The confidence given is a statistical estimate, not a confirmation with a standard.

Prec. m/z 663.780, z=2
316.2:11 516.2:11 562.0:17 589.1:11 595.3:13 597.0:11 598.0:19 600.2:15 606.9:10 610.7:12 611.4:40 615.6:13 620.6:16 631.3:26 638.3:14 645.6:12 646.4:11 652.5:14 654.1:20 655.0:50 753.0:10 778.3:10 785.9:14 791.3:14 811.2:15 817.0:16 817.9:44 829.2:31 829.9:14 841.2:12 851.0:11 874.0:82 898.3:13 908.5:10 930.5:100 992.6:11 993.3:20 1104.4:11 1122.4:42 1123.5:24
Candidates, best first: {"N[Deamidated]LSLSDM[Oxidation]SQEW": "probable, 85%"}
Elemental formula: C55H83N13O23S; Monoisotopic mass: 1325.5445 Da; Share of listed intensity explained: 28%; Bonds covered: 7 of 10; Precursor neutral mass: 1325.545 Da; Order not fixed by the main ion series: N1-S3, S8-Q9
Assignments: b3 316.2; b5 516.2; b6 631.3; prec-H2O^2 655.0; b7 778.3; y6 811.2; y7 898.3; b9 993.3; b10-H2O 1104.4; b10 1122.4; b10 iso1 1123.5

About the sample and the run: The sample analysed here came from Homo sapiens. Conditions of this sample: method: Orbitrap Fusion Lumos, chymotrypsin digest, CID. The sample was digested using chymotrypsin. The fragmentation method was CID. Fragment m/z values are accurate only to about 0.5.